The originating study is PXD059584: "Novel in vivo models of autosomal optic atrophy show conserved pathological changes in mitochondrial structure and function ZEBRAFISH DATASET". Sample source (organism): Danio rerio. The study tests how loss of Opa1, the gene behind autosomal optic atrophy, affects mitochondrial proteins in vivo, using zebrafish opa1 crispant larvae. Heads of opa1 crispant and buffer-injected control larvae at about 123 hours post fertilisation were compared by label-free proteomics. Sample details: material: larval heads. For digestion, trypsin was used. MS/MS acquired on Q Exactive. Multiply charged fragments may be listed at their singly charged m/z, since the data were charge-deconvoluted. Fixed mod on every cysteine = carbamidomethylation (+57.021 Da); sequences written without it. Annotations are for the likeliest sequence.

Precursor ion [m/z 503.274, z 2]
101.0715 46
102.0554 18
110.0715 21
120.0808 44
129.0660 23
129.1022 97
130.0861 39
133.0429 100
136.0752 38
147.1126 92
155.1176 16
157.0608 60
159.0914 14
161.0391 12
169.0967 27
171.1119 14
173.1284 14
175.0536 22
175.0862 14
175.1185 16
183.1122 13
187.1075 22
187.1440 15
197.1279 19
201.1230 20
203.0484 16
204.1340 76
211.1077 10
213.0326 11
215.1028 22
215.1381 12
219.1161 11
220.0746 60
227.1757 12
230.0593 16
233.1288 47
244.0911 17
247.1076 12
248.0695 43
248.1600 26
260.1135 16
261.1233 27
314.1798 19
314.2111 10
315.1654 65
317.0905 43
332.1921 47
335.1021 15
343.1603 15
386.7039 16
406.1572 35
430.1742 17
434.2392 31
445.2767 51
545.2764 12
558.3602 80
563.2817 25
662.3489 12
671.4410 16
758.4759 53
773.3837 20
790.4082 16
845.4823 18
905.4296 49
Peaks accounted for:
y1	147.11
y2	204.13
y3	332.19
y4	445.28
y5	558.36
y6	671.44
y7	758.48
b2	248.07
b3	335.10
y1-18	129.10
y1-17	130.09
y2-17	187.11
y3-18	314.18
y3-17	315.17
b2-18	230.06
b3-18	317.09
b4-18	430.17
a1	133.04
a2	220.07
internal-SI-28	173.13
internal-SI-18	183.11
internal-SI	201.12
internal-IL	227.18
imm Q	101.07
Shortlist:
#1 CSSILIQGK | 0.99
Elemental formula: C42H76N12O14S
Calculated monoisotopic mass: 1004.5325 Da
Intensity explained: 55%
Source protein: Sodium/potassium-transporting ATPase subunit alpha (atp1a1a.1, Q9DGL6)
Residues: 523-531
Protein's organism: Danio rerio